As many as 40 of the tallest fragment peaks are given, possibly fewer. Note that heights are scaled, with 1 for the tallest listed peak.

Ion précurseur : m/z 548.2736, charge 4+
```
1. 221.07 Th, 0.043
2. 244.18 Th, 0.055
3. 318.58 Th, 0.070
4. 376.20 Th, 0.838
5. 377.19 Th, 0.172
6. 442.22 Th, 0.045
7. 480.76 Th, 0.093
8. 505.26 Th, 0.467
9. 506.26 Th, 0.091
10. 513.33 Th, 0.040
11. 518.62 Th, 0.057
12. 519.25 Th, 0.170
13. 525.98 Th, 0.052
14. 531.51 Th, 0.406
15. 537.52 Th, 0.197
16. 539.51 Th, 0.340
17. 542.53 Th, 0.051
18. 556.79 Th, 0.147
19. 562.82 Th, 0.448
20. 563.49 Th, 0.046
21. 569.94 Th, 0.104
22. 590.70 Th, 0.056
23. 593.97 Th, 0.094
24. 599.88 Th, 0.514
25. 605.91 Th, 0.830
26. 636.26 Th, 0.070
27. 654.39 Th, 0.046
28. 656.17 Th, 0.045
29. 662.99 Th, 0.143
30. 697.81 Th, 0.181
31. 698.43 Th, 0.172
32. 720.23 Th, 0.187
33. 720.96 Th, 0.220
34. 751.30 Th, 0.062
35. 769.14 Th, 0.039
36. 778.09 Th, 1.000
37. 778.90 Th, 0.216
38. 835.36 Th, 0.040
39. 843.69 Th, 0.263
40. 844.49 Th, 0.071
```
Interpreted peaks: 376.20 y1; 505.26 y2; 636.26 y3; 318.58 y3 2+; 751.30 y4; 563.49 y12 3+; 569.94 b10 2+; 662.99 b11 2+; 720.23 b12 2+; 778.09 b13 2+; 843.69 b14 2+; 377.19 y1 13C; 506.26 y2 13C
Leading candidate: YPIEHGIITNWDDMEK(+229.16)
Confidence: 0.99
Monoisotopic mass: 2189.0666 Da; Precursor mass error: -0.6 ppm; Cleavages seen: 7 of 15; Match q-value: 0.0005

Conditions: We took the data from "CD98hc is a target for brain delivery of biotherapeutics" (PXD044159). Sample origin: Homo sapiens. Digestion of the proteins employed trypsin. Note that the data were acquired on Orbitrap Fusion with CID fragmentation. Low-resolution MS/MS; allow 0.5 m/z on fragment masses.